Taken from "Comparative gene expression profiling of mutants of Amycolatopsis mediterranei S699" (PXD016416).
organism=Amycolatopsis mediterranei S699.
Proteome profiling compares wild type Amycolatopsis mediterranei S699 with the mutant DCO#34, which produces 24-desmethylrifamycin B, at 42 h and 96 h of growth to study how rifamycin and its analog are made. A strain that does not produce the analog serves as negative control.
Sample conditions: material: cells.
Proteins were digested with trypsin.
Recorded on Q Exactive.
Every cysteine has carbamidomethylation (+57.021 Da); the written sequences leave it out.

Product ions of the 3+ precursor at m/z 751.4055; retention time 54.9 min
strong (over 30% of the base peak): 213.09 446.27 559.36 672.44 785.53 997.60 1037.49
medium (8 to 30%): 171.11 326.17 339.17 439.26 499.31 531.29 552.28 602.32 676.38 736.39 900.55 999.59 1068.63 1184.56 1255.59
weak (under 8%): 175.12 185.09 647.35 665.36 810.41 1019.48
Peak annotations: 175.12 = y1 | 446.27 = y4 | 559.36 = y5 | 672.44 = y6 | 785.53 = y7 | 900.55 = y8 | 997.60 = y9 | 499.31 = y9^2 | 1068.63 = y10 | 552.28 = b5 | 665.36 = b6 | 736.39 = b7 | 1037.49 = b10 | 1184.56 = b11 | 1255.59 = b12 | 647.35 = b6-H2O | 1019.48 = b10-H2O | 185.09 = PD-CO internal | 213.09 = PD internal | 326.17 = PDL internal | 439.26 = PDLI internal
Putative IDs:
#1 ELAHTIAEDGFAPDLILSIAR - 0.99
Modifications: none | Backbone bonds with an ion: 12 of 20 | Source protein: Purine phosphoribosyltransferase (RAM_45230, A0A9R0P704) | Neutral mass: 2251.195 Da | Order taken from the database: E1-T5, E8-G10, S18-A20